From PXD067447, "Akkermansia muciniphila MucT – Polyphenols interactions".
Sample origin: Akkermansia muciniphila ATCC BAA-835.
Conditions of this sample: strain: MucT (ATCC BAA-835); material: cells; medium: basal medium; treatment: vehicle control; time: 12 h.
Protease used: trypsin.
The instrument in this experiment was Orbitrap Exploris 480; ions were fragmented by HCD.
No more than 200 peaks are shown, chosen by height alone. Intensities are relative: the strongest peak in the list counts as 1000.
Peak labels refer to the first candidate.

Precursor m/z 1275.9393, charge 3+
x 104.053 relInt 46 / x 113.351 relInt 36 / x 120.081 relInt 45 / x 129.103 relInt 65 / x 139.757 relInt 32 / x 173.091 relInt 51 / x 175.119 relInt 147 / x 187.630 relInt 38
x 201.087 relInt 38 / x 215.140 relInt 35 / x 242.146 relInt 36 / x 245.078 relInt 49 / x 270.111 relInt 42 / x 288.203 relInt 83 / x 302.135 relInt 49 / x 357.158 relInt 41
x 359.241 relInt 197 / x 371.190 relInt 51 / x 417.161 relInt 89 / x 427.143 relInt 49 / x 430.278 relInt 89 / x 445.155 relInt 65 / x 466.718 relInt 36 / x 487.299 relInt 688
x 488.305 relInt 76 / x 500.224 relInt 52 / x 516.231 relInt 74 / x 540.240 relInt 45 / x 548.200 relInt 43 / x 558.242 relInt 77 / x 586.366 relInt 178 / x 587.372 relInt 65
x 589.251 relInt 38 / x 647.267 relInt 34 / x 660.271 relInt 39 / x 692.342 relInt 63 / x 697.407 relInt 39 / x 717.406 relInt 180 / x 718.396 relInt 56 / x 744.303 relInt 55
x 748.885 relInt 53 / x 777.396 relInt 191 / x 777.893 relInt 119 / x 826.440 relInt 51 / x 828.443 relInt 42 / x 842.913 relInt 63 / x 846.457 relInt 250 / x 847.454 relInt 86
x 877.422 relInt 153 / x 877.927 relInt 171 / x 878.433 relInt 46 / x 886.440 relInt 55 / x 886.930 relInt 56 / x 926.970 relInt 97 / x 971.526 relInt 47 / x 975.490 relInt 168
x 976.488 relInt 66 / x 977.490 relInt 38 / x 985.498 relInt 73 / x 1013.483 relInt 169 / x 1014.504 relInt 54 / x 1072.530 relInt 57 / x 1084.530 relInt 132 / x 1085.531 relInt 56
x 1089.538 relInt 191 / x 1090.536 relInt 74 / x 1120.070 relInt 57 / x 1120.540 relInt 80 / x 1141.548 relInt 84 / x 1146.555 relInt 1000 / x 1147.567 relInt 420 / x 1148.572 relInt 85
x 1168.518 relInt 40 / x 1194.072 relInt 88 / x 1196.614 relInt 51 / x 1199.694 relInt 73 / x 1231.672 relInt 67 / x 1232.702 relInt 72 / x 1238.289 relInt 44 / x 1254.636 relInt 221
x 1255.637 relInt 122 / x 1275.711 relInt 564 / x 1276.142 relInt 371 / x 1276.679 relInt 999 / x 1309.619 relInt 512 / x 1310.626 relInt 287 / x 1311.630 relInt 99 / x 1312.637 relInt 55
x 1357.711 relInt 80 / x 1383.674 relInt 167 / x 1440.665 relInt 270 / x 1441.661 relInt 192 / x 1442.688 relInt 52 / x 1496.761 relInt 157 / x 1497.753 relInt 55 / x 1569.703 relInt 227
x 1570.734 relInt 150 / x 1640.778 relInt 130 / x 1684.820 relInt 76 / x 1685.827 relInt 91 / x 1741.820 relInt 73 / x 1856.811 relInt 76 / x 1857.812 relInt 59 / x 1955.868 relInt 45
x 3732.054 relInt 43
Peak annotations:
mz,ion
104.05,imm(M)
173.09,a2
175.12,y1
201.09,b2
245.08,internal DE
288.20,y2
302.14,internal TAE
359.24,y3
371.19,internal AGIE
417.16,a4
427.14,b4-H2O
430.28,y4
445.16,b4
487.30,y5
488.31,y5 iso1
558.24,b5
586.37,y6
587.37,y6 iso1
692.34,b13^2+
717.41,y7
744.30,b7
748.89,b14^2+
777.40,b15^2+
777.89,b15^2+ iso1
828.44,y8-H2O
842.91,b16^2+
846.46,y8
847.45,y8 iso1
877.42,b17-H2O^2+
877.93,b17-H2O^2+ iso1
878.43,b17-H2O^2+ iso2
886.44,b17^2+
926.97,b18-H2O^2+
975.49,y9
976.49,y9 iso1
977.49,y9 iso2
985.50,b19^2+
1013.48,b9
1084.53,b10
1085.53,b10 iso1
1089.54,y10
1090.54,y10 iso1
1120.54,b22-NH3^2+
1141.55,b11
1146.56,y11
1147.57,y11 iso1
1148.57,y11 iso2
1254.64,b12
1255.64,b12 iso1
1309.62,y12
1310.63,y12 iso1
1311.63,y12 iso2
1312.64,y12 iso3
1383.67,b13
1440.67,y13
1441.66,y13 iso1
1496.76,b14
1497.75,b14 iso1
1569.70,y14
1684.82,b16
1685.83,b16 iso1
1856.81,y17
1857.81,y17 iso1
1955.87,y18
Plausible peptides:
1. EADEIDALRAGIELGMSVVDTAEMYGNEEMVGAAIR: 99%
Calculated monoisotopic mass: 3824.7907 Da; Explained intensity: 69%; From protein: Aldo/keto reductase (Amuc_1775, B2UMN7); Organism: Akkermansia muciniphila; Order taken from the database: E1-A2, D3-E4, D6-A7, L8-R9, D20-A22